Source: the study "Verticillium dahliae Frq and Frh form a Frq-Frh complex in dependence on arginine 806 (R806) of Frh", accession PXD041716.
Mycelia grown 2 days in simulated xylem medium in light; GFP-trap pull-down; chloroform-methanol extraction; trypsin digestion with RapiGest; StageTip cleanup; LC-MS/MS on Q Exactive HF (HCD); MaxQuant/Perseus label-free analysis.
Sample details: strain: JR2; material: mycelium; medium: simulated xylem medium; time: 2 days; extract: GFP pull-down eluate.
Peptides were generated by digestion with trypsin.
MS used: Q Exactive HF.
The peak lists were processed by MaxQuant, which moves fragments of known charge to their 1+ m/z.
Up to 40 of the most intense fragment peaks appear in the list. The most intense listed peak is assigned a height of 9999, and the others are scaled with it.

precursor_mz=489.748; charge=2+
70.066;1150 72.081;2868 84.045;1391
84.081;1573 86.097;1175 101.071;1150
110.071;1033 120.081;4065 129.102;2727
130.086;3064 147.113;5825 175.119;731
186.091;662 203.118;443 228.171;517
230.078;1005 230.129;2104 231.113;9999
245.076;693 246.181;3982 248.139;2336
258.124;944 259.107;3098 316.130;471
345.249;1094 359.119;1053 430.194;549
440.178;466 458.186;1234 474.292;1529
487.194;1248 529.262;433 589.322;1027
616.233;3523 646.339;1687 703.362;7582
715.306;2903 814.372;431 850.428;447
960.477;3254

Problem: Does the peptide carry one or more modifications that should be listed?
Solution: None to report.

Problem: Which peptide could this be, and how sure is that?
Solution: QFGGDEVVK
Match probability: 0.99

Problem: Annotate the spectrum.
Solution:
- immonium V, 72.081
- immonium E-H2O, 84.045
- immonium K-NH3, 84.081
- a(1), 101.071
- immonium F, 120.081
- y(1)-H2O, 129.102
- y(1)-NH3, 130.086
- y(1), 147.113
- y(2)-H2O, 228.171
- GGD internal, 230.078
- DE internal, 245.076
- y(2), 246.181
- a(2), 248.139
- b(2)-H2O, 258.124
- b(2)-NH3, 259.107
- b(3)-NH3, 316.130
- y(3), 345.249
- GGDE internal, 359.119
- y(4), 474.292
- b(5)-H2O, 487.194
- y(5), 589.322
- b(6)-H2O, 616.233
- y(6), 646.339
- y(7), 703.362
- b(7)-H2O, 715.306
- b(8)-H2O, 814.372
- y(8), 850.428

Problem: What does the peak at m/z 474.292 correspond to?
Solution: m/z: 474.292 | Ion: y(4) | Description: the last 4 residues (EVVK), charge 1+

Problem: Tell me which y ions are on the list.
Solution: y1, y2, y3, y4, y5, y6, y7 and y8.